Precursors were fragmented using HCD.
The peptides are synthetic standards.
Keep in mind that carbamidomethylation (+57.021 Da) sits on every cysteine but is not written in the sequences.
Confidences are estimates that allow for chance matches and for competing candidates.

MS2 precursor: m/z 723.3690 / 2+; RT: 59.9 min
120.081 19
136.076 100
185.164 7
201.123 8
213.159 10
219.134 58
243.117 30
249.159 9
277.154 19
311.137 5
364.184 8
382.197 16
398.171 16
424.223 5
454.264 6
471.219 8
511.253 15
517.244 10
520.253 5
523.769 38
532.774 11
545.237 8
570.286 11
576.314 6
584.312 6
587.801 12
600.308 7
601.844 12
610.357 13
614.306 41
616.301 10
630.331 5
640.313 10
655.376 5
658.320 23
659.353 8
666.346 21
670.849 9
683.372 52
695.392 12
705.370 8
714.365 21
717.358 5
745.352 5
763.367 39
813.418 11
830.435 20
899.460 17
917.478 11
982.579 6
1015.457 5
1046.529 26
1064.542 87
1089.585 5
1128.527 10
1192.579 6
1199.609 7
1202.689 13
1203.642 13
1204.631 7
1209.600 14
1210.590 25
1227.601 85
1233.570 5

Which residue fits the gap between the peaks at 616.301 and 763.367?
A difference of 147.066 is observed; it matches phenylalanine (F), residue mass 147.068.

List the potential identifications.
LVDQNIFSFYLS
Conf.: 99%

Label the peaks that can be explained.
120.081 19 imm(F)
136.076 100 imm(Y)
185.164 7 a2
201.123 8 y2-H2O
213.159 10 b2
219.134 58 y2
243.117 30 ?
249.159 9 internal YL-CO
277.154 19 internal YL
311.137 5 internal FY
364.184 8 y3-H2O
382.197 16 y3
398.171 16 internal SFY
424.223 5 internal FYL
454.264 6 ?
471.219 8 internal DQNI
511.253 15 y4-H2O
517.244 10 ?
520.253 5 ?
523.769 38 ?
532.774 11 ?
545.237 8 internal FSFY
570.286 11 b5
576.314 6 ?
584.312 6 ?
587.801 12 ?
600.308 7 ?
601.844 12 ?
610.357 13 ?
614.306 41 ?
616.301 10 y5
630.331 5 ?
640.313 10 ?
655.376 5 a6
658.320 23 ?
659.353 8 ?
666.346 21 b6-NH3
670.849 9 ?
683.372 52 b6
695.392 12 ?
705.370 8 ?
714.365 21 parent-H2O²⁺
717.358 5 ?
745.352 5 y6-H2O
763.367 39 y6
813.418 11 b7-NH3
830.435 20 b7
899.460 17 b8-H2O
917.478 11 b8
982.579 6 ?
1015.457 5 ?
1046.529 26 b9-H2O
1064.542 87 b9
1089.585 5 ?
1128.527 10 ?
1192.579 6 ?
1199.609 7 a10
1202.689 13 ?
1203.642 13 ?
1204.631 7 ?
1209.600 14 b10-H2O
1210.590 25 b10-NH3
1227.601 85 b10
1233.570 5 y10

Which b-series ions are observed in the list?
b2, b5, b6, b7, b8, b9 and b10.

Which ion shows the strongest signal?
The signal at m/z 136.076 is annotated imm(Y): the immonium ion of tyrosine.

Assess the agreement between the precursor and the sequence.
m/z calculated: 723.3692. Resulting error: -0.3 ppm.

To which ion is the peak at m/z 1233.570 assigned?
At m/z 1233.570: y10, corresponding to the last 10 residues (DQNIFSFYLS), charge 1+.